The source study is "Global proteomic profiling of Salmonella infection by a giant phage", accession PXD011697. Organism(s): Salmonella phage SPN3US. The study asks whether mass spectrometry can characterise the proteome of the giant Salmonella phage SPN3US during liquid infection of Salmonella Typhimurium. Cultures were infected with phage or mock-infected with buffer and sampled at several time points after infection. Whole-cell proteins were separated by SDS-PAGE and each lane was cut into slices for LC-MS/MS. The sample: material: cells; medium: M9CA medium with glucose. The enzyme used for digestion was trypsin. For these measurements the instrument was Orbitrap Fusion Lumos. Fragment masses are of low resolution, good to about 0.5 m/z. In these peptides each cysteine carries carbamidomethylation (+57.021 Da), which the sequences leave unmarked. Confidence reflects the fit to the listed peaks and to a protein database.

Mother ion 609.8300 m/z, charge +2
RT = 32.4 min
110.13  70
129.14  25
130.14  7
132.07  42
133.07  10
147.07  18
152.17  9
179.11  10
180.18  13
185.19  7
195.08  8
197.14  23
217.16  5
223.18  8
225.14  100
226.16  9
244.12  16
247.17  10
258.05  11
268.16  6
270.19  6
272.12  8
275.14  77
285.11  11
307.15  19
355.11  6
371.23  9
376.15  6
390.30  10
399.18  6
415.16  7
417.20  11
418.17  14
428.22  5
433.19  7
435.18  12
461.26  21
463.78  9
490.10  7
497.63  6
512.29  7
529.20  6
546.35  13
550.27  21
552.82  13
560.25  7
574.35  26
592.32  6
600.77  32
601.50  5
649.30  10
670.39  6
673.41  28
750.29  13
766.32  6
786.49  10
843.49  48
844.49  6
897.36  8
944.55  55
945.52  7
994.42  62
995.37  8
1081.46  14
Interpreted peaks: 147.07 [y1 +K], 390.30 [y3 +DK], 461.26 [y4 +A], 574.35 [y5 +I], 673.41 [y6 +V], 786.49 [y7 +L], 843.49 [y8 +G], 944.55 [y9 +T], 552.82 [y10^2 +C], 376.15 [b3 +NCT], 433.19 [b4 +G], 546.35 [b5 +L], 463.78 [y9-18^2], 258.05 [b2-17], 415.16 [b4-18], 529.20 [b5-17], 247.17 [a2], 275.14 [y2 or b2], 600.77 [parent-18^2], 844.49 [y8+i], 945.52 [y9+i]
Call: NCTGLVIADKK
Confidence: 0.99
Next best: none
Elemental formula: C51H91N15O17S
Calculated mass: 1217.6438 Da
Cleavages seen: 9 of 10
Source protein: Uncharacterized protein (SPN3US_0180, G5DES3)
Taxon: Salmonella phage